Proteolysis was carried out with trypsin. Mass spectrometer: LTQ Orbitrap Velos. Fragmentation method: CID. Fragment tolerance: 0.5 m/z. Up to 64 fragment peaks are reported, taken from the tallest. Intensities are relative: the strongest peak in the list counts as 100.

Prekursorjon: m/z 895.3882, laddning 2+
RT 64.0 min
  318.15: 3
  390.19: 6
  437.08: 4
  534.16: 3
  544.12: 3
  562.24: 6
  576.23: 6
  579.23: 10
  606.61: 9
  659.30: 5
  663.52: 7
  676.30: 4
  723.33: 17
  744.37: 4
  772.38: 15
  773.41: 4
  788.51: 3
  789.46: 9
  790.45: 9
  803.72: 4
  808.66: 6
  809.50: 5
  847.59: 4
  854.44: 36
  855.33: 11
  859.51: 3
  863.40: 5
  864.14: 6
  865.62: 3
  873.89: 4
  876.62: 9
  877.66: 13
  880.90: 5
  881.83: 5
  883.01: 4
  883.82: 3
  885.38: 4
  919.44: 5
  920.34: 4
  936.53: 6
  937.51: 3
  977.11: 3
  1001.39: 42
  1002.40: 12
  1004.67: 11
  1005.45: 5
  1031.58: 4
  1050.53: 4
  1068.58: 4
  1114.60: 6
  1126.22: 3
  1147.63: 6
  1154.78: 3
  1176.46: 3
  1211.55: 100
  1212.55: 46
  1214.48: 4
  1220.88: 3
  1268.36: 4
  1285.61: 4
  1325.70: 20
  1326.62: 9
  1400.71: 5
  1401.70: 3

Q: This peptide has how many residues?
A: Residues: 16.

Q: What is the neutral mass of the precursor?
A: 1788.762 Da, calculated as (m/z − 1.00728) × 2.

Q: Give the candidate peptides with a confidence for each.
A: MDAFNPIFMM(+15.99)ADSGAR
Estimated probability: 99%

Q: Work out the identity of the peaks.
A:
- b(3), 318.15
- y(4), 390.19
- a(4), 437.08
- b(5)-NH3, 562.24
- y(6), 576.23
- b(5), 579.23
- y(11)++, 606.61
- b(6)-NH3, 659.30
- y(12)++, 663.52
- b(6), 676.30
- y(7), 723.33
- b(7)-NH3 or y(14)++, 772.38
- b(7), 789.46
- y(8), 854.44
- y(8) isotope, 855.33
- b(8)-NH3, 919.44
- b(8), 936.53
- b(8) isotope, 937.51
- y(9), 1001.39
- y(9) isotope, 1002.40
- b(9)-NH3, 1050.53
- y(10), 1114.60
- y(11), 1211.55
- y(11) isotope, 1212.55
- b(10), 1214.48
- b(11), 1285.61
- y(12), 1325.70
- y(12) isotope, 1326.62
- b(12), 1400.71
- b(12) isotope, 1401.70

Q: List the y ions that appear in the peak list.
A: y4, y6, y7, y8, y9, y10, y11 and y12.